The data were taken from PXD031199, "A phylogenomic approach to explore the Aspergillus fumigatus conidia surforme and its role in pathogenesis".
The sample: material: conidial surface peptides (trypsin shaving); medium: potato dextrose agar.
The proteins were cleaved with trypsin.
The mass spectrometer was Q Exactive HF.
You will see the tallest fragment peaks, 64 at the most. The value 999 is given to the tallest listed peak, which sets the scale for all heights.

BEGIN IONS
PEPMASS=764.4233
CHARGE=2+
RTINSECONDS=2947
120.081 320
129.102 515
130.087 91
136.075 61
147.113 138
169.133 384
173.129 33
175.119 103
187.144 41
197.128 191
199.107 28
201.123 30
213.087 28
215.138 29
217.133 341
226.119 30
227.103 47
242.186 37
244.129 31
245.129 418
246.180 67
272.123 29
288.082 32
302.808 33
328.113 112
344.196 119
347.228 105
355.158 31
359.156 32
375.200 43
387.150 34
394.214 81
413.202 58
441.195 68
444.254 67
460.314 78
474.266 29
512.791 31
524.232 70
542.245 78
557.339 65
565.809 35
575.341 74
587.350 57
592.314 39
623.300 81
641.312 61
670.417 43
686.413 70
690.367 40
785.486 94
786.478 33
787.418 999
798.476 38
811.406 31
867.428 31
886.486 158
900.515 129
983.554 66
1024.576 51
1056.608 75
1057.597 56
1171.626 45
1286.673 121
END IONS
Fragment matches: 175.119 is y1 +R, 375.200 is y3 +AE, 474.266 is y4 +V, 587.350 is y5 +L, 686.413 is y6 +V, 785.486 is y7 +V, 900.515 is y8 +D, 1056.608 is y10 +GV, 1171.626 is y11 +D, 1286.673 is y12 +D, 242.186 is b2 +LK, 413.202 is b8-NH3++
Rank 1: LKDDGVDVVLVAER (prob. 0.90)
Chemical formula: C66H114N18O23
Calculated monoisotopic mass: 1526.8304 Da
Cleavages seen: 10 of 13
From protein: Catalase B (catB, Q92405)
Protein positions: 593-606
Stretches of unproven order: L1-K2, G5-V6, A12-E13